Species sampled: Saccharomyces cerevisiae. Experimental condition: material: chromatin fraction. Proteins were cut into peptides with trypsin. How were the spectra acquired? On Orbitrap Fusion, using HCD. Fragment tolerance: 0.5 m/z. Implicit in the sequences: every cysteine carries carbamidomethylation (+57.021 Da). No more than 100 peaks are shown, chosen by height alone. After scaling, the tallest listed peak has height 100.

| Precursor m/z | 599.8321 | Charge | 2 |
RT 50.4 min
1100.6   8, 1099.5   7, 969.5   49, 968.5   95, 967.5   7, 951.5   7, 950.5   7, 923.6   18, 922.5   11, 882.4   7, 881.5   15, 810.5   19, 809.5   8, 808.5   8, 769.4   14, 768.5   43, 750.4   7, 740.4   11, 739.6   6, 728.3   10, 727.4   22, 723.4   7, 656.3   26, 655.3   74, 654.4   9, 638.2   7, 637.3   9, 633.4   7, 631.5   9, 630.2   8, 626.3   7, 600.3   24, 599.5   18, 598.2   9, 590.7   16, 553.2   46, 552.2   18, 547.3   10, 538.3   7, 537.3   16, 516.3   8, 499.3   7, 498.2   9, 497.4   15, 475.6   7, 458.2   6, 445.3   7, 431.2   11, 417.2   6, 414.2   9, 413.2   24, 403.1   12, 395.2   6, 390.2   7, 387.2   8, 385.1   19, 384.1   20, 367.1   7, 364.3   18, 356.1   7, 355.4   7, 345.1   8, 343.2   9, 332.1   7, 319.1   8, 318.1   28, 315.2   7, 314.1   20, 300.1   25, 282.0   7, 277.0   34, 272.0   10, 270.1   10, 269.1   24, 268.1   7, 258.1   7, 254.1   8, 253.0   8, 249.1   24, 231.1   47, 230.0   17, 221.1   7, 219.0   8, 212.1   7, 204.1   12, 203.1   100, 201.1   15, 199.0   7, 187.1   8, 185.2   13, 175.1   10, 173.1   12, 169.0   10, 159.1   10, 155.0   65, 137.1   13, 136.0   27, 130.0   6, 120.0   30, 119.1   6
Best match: VMSLLGTIDNK[Label:13C(6)15N(2)]
Estimated confidence: 99%
Modifications: a heavy SILAC label on K11; Theoretical neutral mass: 1197.6519 Da; Intensity explained: 48%; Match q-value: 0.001; Source protein: m7GpppX diphosphatase (DCS1, Q06151); Residues: 29-39; Organism: Saccharomyces cerevisiae; Neutral mass: 1197.650 Da; Order not shown by the fragments: G6-T7
Assignments:
ion	m/z
y1	155.0
y2	269.1
y3	384.1
y4	497.4
y6	655.3
y7	768.5
y8	881.5
y9	968.5
y10	1099.5
b2	231.1
b3	318.1
b4	431.2
y3-NH3	367.1
y6-H2O	637.3
y7-H2O	750.4
y9-H2O	950.5
b3-H2O	300.1
b4-H2O	413.2
a2	203.1
a4	403.1
a5	516.3
p-H2O++	590.7
b4-H2O iso1	414.2
y6 iso1	656.3
y7 iso1	769.4
y8 iso1	882.4
y9 iso1	969.5